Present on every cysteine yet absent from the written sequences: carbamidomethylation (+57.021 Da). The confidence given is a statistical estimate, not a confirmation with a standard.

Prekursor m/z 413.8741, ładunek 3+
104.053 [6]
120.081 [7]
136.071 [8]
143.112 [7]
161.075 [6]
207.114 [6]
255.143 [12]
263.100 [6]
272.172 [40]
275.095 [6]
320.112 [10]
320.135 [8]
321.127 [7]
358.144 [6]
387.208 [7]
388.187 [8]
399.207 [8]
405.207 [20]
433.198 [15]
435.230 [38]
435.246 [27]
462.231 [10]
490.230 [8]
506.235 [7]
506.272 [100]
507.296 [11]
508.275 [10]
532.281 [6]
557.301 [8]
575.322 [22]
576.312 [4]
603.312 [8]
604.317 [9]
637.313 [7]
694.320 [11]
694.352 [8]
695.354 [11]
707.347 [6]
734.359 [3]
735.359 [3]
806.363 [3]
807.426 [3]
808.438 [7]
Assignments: 272.172: y(2)+ +PR | 435.230: y(3)+ +Y | 506.272: y(4)+ +A | 637.313: y(5)+ +M | 807.426: y(7)+ +LG | 263.100: b(2)+ +FD | 603.312: b(6)+ | 734.359: b(7)+ +M | 255.143: y(2)-NH3+ | 575.322: a(6)+ | 104.053: imm. M | 120.081: imm. F
Best match: FDGILGMAYPR 98%
Theoretical neutral mass: 1238.6118 Da; Backbone bonds with an ion: 6 of 10; Source protein: Cathepsin D (CTSD, P07339); Location: 195-205; Protein's organism: Homo sapiens; Neutral mass: 1238.600 Da; Order not fixed by the main ion series: F1-D2, G3-I4, L5-G6, P10-R11

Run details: Sample organism: Homo sapiens. Sample conditions: strain: 585A1 induced pluripotent stem cell line; material: cells. Protease used: trypsin. What were the spectra measured on? TripleTOF 5600.